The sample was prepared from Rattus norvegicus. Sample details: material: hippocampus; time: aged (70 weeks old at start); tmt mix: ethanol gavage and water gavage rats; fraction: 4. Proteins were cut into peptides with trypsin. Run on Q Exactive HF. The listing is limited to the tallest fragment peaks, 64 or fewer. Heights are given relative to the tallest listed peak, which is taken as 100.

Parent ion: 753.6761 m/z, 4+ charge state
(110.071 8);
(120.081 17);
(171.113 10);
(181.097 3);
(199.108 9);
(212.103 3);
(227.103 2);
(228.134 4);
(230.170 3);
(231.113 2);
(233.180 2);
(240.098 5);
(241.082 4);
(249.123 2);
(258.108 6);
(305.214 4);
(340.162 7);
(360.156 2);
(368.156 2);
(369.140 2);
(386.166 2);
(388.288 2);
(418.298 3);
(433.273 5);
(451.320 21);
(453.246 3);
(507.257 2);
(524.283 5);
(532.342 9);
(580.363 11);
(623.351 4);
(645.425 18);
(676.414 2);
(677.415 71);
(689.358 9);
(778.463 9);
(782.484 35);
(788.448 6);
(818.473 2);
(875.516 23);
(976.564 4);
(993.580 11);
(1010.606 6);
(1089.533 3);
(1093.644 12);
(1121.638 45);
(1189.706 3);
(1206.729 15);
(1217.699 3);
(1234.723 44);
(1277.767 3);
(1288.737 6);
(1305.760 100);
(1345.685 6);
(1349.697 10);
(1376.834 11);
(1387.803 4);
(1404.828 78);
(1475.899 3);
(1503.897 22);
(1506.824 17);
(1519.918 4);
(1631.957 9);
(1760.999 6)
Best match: [TMTpro]-QVIHPNQIAVVQEQFTPTPEK[TMTpro]
Estimated confidence: firm
Modified residues: a TMTpro tag on the N-terminus and a TMTpro tag on K21
Precursor mass error: +0.5 ppm
Matched intensity: 88%
Bond coverage: 18 of 20
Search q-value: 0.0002
Source protein: Citramalyl-CoA lyase, mitochondrial (Clybl, Q5I0K3)
Protein positions: 268-288
Observed mass: 3010.675 Da
Residues the ladder does not order: P5-N6, Q14-F15
Explained peaks: b9 (1305.760), b10 (1404.828), y3 (677.415), b7 (1121.638), b8 (1234.723), b4 (782.484), y5 (875.516), b11 (1503.897), y1 (451.320), b3 (645.425), immonium F (120.081), a8 (1206.729), a7 (1093.644), y2 (580.363), a10 (1376.834), b6 (993.580), AV internal (171.113), b2 (532.342), y4 (778.463), TP internal (199.108), b12 (1631.957), immonium H (110.071), PNQ internal (340.162), b9-NH3 (1288.737), QE internal (258.108), b13 (1760.999), b1 (433.273), QE-H2O internal (240.098), PNQIA internal (524.283), PNQIAV internal (623.351), intact tag (305.214), VQ internal (228.134), b10-NH3 (1387.803), y6 (976.564), PN internal (212.103), PNQI internal (453.246), a9 (1277.767), TP-H2O internal (181.097), a11 (1475.899), b8-NH3 (1217.699), QEQ internal (386.166), QEQ-H2O internal (368.156), FT internal (249.123), PE internal (227.103), FT-H2O internal (231.113)